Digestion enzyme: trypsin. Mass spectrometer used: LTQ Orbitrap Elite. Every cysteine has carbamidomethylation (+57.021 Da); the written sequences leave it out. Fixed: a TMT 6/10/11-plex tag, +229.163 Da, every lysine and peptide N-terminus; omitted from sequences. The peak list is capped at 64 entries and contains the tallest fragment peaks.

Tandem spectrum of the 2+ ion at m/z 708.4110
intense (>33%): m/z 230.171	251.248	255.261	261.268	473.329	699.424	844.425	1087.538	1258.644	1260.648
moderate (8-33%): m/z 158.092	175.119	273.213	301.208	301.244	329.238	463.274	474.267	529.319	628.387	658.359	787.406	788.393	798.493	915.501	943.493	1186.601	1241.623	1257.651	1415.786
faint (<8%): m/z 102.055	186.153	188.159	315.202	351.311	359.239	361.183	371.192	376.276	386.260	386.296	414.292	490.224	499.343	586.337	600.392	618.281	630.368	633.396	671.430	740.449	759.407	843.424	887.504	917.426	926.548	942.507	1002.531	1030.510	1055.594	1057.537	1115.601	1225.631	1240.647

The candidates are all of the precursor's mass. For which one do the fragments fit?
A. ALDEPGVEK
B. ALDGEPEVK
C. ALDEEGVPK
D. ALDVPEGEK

Best fit: C
Matched fragment ions of the b and y series: 8 for A, 8 for B, 11 for C and 8 for D.

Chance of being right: 0.99
Interpreted peaks: 230.171: intact tag, 473.329: y2, 844.425: b6, 943.493: b7, 529.319: b3, 301.208: b1, 915.501: a7, 273.213: a1, 787.406: b5, 658.359: b4, 414.292: b2, 759.407: a5, 887.504: y6, 376.276: y1, 1002.531: y7, 386.296: a2, 630.368: a4, 102.055: immonium E, 740.449: y5-H2O
Probable second peptide in the scan: VGLEAVQEEGR/2 at m/z 708.39, with 175.119: y1, 361.183: y3, 386.260: b2, 490.224: y4, 499.343: b3, 618.281: y5, 628.387: b4, 699.424: b5, 788.393: y7, 798.493: b6, 926.548: b7, 1030.510: y9, 1055.594: b8, 1087.538: y10